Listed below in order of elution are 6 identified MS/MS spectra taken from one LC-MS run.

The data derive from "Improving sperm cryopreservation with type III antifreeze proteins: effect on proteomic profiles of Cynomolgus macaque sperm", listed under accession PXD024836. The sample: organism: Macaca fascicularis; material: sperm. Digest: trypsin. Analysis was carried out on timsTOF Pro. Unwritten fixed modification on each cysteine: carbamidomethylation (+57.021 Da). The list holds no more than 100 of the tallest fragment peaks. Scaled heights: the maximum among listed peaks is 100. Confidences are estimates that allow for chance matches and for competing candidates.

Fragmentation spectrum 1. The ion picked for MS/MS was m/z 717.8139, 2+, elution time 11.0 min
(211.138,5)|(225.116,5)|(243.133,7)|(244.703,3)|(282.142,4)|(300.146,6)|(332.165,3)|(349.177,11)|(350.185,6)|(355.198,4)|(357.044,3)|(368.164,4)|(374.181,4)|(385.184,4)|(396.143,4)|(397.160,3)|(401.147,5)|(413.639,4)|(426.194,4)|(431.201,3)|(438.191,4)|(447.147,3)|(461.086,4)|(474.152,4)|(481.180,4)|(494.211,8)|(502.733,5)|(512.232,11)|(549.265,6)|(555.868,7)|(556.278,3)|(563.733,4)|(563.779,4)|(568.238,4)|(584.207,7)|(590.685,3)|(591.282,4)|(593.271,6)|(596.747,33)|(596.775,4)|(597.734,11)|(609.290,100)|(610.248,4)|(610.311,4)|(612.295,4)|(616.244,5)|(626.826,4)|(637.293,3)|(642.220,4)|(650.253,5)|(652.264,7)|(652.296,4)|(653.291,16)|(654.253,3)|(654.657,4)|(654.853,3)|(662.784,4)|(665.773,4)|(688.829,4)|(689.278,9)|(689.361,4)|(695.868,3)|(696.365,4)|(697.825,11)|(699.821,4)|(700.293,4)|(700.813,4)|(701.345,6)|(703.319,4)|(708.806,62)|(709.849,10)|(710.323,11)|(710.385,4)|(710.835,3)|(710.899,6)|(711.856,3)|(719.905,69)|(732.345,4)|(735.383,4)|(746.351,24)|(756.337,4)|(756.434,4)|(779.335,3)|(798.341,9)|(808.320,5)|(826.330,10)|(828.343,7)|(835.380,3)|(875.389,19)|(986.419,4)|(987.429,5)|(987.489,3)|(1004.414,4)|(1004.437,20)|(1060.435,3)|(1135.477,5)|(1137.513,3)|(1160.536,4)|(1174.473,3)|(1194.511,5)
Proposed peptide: ELGMEEHPYSSR
Est. probability: 99%
Identified fragments: 349.177 y3 | 512.232 y4 | 609.290 y5 | 746.351 y6 | 875.389 y7 | 438.191 y7++ | 1004.437 y8 | 502.733 y8++ | 1135.477 y9 | 568.238 y9++ | 596.747 y10++ | 653.291 y11++ | 243.133 b2 | 431.201 b4 | 689.278 b6 | 826.330 b7 | 591.282 y5-H2O | 986.419 y8-H2O | 987.429 y8-NH3 | 494.211 y8-NH3++ | 1174.473 y10-H2O | 282.142 b3-H2O | 808.320 b7-H2O | 798.341 a7 | 708.806 precursor-H2O++ | 447.147 internal GMEE

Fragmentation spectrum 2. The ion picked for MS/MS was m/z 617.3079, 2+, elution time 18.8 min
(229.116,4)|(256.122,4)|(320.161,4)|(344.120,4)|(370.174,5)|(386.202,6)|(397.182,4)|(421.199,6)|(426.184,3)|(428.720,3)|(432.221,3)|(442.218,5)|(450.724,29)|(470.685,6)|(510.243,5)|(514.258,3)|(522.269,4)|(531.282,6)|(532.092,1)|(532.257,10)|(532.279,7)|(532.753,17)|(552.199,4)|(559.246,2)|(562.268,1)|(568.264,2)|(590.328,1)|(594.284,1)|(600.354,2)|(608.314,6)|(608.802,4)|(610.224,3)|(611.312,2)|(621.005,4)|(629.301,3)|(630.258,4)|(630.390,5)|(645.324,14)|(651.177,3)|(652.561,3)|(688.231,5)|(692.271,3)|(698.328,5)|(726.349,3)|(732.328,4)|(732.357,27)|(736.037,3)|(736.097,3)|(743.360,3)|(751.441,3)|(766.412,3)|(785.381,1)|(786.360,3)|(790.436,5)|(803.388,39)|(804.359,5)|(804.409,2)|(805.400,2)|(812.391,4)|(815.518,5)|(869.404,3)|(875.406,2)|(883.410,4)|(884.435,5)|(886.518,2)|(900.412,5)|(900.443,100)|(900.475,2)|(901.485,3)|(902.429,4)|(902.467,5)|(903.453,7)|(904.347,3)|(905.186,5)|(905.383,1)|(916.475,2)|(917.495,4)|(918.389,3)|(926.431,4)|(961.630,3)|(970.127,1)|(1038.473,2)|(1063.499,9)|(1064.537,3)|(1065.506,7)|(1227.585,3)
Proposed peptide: GIYPASNQLDR
Est. probability: 99%
Identified fragments: 531.282 y4 | 645.324 y5 | 732.357 y6 | 803.388 y7 | 900.443 y8 | 450.724 y8++ | 1063.499 y9 | 532.257 y9++ | 386.202 y3-NH3 | 514.258 y4-NH3 | 785.381 y7-H2O | 786.360 y7-NH3 | 883.410 y8-NH3 | 442.218 y8-NH3++ | 608.802 precursor-NH3++ | 229.116 internal LD | 611.312 internal PASNQL

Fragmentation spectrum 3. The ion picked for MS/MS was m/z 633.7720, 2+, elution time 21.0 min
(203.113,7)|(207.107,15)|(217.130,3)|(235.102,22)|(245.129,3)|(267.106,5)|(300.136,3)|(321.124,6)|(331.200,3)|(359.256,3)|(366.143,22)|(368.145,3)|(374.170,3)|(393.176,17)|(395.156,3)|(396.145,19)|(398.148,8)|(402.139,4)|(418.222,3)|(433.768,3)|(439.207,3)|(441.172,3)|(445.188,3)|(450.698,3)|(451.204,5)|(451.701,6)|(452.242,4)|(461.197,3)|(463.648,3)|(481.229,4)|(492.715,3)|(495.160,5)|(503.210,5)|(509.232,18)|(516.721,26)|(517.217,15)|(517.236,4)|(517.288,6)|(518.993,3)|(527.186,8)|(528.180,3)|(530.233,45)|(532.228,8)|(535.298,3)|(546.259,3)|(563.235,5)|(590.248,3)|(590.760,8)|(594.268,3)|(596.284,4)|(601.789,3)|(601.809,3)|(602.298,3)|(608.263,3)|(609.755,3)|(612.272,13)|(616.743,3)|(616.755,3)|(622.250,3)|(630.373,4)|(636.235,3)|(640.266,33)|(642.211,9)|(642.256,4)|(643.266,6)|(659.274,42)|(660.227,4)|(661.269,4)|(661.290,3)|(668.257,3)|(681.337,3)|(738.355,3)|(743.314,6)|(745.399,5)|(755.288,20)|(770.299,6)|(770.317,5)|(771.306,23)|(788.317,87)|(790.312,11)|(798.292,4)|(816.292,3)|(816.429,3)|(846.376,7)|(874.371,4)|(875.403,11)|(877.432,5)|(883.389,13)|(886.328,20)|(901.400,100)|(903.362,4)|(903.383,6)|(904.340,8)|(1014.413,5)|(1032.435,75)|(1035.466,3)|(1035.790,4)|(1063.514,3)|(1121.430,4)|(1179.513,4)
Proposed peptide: SFMLEEHMDK
Est. probability: 99%
Identified fragments: 393.176 y3 | 530.233 y4 | 659.274 y5 | 788.317 y6 | 901.400 y7 | 451.204 y7++ | 1032.435 y8 | 516.721 y8++ | 1179.513 y9 | 590.248 y9++ | 235.102 b2 | 366.143 b3 | 608.263 b5 | 874.371 b7 | 503.210 b8++ | 642.256 y5-NH3 | 770.317 y6-H2O | 883.389 y7-H2O | 1014.413 y8-H2O | 207.107 a2 | 846.376 a7 | 245.129 internal ML | 267.106 internal EH | 374.170 internal MLE | 396.145 internal EEH | 398.148 internal EHM | 509.232 internal LEEH | 527.186 internal EEHM

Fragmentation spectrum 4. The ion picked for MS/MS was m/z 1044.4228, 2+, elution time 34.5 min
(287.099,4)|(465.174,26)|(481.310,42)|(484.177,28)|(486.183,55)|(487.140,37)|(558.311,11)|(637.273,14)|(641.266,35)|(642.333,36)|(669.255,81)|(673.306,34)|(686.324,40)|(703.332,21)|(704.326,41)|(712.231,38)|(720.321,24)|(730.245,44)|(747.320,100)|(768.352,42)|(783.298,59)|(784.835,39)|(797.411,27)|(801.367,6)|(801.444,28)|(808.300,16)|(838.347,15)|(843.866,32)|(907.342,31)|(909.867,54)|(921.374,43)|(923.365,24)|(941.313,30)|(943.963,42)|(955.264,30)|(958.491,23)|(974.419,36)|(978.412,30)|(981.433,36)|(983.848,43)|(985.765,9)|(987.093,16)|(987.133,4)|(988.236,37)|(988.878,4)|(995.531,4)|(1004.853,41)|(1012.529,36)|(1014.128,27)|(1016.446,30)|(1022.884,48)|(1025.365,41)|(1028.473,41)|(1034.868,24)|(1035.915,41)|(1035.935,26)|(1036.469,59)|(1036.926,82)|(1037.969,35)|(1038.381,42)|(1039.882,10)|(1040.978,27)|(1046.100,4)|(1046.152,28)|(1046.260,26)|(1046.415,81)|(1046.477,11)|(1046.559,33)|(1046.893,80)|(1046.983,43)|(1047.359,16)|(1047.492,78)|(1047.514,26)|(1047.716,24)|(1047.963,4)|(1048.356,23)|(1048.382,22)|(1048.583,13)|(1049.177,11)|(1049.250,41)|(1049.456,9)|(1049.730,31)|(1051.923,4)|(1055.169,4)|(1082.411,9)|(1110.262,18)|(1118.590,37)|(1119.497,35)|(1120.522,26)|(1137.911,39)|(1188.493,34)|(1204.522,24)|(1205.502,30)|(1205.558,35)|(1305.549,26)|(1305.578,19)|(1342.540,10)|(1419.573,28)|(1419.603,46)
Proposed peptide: SWEEHNTPLSCPECWR
Est. probability: 90%
Identified fragments: 747.320 y5 | 907.342 y6 | 1204.522 y9 | 1305.578 y10 | 1419.603 y11 | 669.255 b5 | 783.298 b6 | 641.266 a5 | 1035.935 precursor-NH3++

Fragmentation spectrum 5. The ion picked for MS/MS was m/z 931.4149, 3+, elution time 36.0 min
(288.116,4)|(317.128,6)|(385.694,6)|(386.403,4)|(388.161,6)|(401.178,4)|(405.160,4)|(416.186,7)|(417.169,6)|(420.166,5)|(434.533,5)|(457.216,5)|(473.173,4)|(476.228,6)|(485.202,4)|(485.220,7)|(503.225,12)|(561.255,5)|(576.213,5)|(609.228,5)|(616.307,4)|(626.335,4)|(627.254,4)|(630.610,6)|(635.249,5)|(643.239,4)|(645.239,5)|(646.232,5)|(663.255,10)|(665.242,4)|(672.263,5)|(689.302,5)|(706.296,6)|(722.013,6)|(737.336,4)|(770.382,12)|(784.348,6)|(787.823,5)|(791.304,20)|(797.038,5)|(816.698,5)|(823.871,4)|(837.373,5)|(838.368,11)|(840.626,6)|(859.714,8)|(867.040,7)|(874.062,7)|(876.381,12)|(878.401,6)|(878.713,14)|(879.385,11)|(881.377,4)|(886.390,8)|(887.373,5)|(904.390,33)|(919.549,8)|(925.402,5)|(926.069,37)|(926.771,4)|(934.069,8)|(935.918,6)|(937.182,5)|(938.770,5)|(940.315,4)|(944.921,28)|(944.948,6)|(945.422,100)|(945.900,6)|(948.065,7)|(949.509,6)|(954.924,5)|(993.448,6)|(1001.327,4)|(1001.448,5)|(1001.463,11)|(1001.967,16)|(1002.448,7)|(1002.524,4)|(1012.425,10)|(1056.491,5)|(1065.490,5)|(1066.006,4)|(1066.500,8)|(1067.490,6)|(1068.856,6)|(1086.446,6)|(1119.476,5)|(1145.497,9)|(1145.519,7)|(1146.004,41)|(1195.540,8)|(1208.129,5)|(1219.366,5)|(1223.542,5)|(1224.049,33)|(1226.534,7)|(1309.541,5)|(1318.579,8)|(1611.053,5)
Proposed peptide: ASGMGVCQLPGESHYVSFDGSNHSIR
Est. probability: 90%
Identified fragments: 626.335 y5 | 770.382 y7 | 385.694 y7++ | 944.921 y17++ | 1001.463 y18++ | 1065.490 y19++ | 1145.519 y20++ | 1223.542 y22++ | 859.714 y23+++ | 503.225 b6 | 663.255 b7 | 791.304 b8 | 904.390 b9 | 1001.448 b10 | 706.296 b14++ | 787.823 b15++ | 837.373 b16++ | 1309.541 b25++ | 935.918 y17-H2O++ | 1056.491 y19-H2O++ | 485.220 b6-H2O | 645.239 b7-H2O | 886.390 b9-H2O | 887.373 b9-NH3 | 945.422 b18-H2O++ | 945.900 b18-NH3++ | 925.402 precursor-H2O+++ | 388.161 internal VCQ | 1001.967 y18++ isotope

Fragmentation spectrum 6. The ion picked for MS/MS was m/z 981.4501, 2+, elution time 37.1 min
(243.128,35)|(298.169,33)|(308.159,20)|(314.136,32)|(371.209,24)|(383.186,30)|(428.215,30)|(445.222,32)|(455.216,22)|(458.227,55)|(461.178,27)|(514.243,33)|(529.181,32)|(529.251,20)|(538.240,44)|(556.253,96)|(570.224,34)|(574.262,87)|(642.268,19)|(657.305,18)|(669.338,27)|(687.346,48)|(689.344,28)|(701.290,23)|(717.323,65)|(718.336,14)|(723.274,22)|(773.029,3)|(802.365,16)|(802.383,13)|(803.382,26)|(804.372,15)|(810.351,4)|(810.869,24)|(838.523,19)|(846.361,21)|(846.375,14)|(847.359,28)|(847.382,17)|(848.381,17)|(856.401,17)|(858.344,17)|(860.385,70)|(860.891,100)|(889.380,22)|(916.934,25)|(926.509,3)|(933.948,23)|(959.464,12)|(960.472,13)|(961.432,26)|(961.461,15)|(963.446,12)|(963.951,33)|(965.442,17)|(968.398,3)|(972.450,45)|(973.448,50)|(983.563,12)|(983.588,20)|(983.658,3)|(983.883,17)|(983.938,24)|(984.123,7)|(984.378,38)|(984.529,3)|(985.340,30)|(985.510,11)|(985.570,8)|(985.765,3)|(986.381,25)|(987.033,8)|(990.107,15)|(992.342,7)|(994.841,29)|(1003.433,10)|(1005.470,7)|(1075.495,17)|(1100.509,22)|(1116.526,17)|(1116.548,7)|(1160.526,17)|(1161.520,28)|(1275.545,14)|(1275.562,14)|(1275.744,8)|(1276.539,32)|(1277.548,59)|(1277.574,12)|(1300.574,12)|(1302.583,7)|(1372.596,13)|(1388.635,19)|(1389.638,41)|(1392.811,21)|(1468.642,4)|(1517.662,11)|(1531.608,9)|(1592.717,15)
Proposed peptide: ELTTEIDSNIEQMSSHK
Est. probability: 99%
Identified fragments: 371.209 y3 | 458.227 y4 | 717.323 y6 | 846.375 y7 | 959.464 y8 | 1160.526 y10 | 1275.562 y11 | 1388.635 y12 | 1517.662 y13 | 860.385 y15++ | 916.934 y16++ | 243.128 b2 | 445.222 b4 | 574.262 b5 | 687.346 b6 | 802.383 b7 | 1003.433 b9 | 1116.548 b10 | 556.253 b5-H2O | 669.338 b6-H2O | 972.450 precursor-H2O++ | 860.891 y15++ isotope | 960.472 y8 isotope